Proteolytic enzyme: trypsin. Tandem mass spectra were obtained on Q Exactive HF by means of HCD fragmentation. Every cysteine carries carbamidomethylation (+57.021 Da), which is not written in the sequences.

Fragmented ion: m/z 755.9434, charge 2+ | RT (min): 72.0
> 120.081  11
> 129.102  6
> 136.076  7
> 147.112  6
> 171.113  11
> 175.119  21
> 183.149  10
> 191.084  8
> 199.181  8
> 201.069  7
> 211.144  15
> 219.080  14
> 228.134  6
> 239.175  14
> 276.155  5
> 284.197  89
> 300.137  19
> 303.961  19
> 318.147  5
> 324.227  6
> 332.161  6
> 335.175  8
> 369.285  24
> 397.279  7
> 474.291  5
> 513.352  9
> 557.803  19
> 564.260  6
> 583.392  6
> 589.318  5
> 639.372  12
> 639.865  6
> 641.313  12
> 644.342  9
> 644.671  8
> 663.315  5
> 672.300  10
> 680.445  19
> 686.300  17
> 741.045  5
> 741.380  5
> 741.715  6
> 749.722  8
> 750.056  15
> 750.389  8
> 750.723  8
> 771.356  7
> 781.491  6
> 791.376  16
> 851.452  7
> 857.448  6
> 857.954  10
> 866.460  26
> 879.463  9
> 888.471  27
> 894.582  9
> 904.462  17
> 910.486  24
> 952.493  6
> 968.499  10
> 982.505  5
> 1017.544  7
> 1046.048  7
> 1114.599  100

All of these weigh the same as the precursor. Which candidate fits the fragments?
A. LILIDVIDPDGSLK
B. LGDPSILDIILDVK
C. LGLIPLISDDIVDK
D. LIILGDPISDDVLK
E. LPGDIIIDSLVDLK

Candidate C: LGLIPLISDDIVDK. b and y ions matched in the spectrum: 1 for A, 3 for B, 11 for C, 3 for D and 3 for E.

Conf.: 99%
Explained peaks: 1114.599 -> y10; 284.197 -> b3; 369.285 -> a4; 557.803 -> y10^2; 904.462 -> y8; 791.376 -> y7; 641.313 -> int. PLISDD; 171.113 -> b2; 397.279 -> b4; 1017.544 -> y9; 324.227 -> int. LIP; 129.102 -> y1-H2O; 147.112 -> y1; 474.291 -> y4; 589.318 -> y5